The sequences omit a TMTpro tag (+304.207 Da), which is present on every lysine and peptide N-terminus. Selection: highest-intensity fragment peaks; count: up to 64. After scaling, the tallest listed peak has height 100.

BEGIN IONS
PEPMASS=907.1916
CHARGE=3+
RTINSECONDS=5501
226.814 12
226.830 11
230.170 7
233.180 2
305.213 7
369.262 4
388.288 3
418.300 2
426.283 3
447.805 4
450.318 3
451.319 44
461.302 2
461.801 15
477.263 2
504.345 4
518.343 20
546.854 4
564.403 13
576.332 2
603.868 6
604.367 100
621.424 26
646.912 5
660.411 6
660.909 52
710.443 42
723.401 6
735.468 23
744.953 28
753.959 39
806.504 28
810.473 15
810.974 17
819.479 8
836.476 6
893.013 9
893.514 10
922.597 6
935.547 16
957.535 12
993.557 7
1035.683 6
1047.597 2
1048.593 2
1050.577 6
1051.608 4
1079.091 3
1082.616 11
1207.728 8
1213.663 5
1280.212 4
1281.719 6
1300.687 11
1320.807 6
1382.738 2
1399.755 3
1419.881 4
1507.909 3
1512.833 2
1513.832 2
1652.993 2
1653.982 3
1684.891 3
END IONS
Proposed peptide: KNAIGDIVSMFEANGLK
ID confidence: very strong
Modified residues: only the fixed ones
Formula: C103[13C]21H206N24[15N]6O34S
Share of listed intensity explained: 83%
Observed mass: 2718.553 Da
Ions assigned:
mz,ion
305.213,cleaved tag
369.262,b1++
426.283,b2++
451.319,y1
461.801,b3++
518.343,b4++
546.854,b5++
564.403,y2
604.367,b6++
621.424,y3
660.909,b7++
710.443,b8++
735.468,y4
744.953,b9-H2O++
753.959,b9++
806.504,y5
810.473,b10-H2O++
810.974,b10-NH3++
819.479,b10++
893.013,b11++
893.514,b11++ isotope
922.597,b3
935.547,y6
957.535,b12++
1035.683,b4
1082.616,y7
1207.728,b6
1213.663,y8
1300.687,y9
1320.807,b7
1382.738,y10-NH3
1399.755,y10
1419.881,b8
1512.833,y11
1513.832,y11 isotope
1684.891,y13

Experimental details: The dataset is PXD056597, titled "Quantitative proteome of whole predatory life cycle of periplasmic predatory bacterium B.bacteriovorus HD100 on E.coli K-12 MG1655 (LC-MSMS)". Biological source: Bdellovibrio bacteriovorus HD100. Sample conditions: strain: HD100 and K-12 MG1655; material: cell pellet; genotype: wild type; medium: Ca/HEPES buffer. The sample was digested using trypsin. The measurements were made on Orbitrap Fusion Lumos.